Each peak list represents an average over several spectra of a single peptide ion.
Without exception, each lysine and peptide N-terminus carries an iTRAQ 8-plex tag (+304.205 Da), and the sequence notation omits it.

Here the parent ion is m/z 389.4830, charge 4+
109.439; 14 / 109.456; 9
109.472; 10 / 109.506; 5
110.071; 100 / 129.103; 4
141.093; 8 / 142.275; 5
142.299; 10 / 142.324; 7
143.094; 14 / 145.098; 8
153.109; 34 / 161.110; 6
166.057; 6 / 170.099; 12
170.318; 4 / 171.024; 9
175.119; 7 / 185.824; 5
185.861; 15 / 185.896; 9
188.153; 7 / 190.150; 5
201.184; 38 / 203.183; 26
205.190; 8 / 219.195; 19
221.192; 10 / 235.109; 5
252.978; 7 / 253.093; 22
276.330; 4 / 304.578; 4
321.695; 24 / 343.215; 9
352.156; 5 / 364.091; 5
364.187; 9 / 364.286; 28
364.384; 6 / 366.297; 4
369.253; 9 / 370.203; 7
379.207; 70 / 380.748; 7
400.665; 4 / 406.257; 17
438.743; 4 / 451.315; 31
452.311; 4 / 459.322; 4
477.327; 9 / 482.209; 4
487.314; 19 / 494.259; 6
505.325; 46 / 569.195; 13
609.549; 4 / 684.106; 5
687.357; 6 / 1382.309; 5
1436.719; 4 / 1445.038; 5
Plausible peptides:
* TVHDFTVK (confidence 99%)
Mods: only the fixed ones
Theoretical neutral mass: 1553.9027 Da
Source protein: Phospholipid hydroperoxide glutathione peroxidase 1, chloroplastic (GPX1, P52032)
Location: 78-85
Annotation: 110.071: imm. H | 321.695: b(3)++ | 352.156: VHD internal | 370.203: b(4)-H2O++ | 379.207: b(4)++ | 406.257: b(1) | 451.315: y(1) | 452.311: y(1) M+1 | 477.327: a(2) | 487.314: b(2)-H2O | 494.259: b(6)-H2O++ | 505.325: b(2)

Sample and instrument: The analysed material came from Arabidopsis thaliana. Method used for fragmentation: HCD.